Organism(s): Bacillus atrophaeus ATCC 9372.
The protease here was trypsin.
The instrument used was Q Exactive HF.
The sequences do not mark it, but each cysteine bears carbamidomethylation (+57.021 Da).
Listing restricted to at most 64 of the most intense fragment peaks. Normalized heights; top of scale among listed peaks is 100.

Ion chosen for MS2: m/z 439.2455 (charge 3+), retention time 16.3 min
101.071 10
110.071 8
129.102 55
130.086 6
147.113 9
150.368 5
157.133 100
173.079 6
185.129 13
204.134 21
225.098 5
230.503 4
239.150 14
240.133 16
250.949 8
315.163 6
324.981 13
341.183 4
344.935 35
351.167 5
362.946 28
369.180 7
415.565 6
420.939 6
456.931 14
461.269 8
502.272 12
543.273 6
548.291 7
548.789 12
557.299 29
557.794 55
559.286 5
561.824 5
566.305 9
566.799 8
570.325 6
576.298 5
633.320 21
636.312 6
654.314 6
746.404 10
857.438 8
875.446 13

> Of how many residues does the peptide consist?
Residue count: 12.

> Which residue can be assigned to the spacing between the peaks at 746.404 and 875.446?
Subtraction gives 129.042, which matches the residue mass of glutamate (E) (129.043).

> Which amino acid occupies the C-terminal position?
Residue: lysine (K).

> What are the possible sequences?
{"AIQKELGDKEGK": "very strong"}

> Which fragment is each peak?
157.133 (a2), 557.794 (y10-NH3^2+), 129.102 (y1-H2O), 557.299 (y10-H2O^2+), 633.320 (y6), 204.134 (y2), 875.446 (y8), 185.129 (b2), 502.272 (y9^2+), 746.404 (y7), 101.071 (Imm-Q), 147.113 (y1), 566.305 (y10^2+), 461.269 (y4), 857.438 (y8-H2O), 548.291 (b10-NH3^2+), 415.565 (y11^3+), 315.163 (y3-H2O), 130.086 (y1-NH3), 570.325 (b5), 576.298 (y5)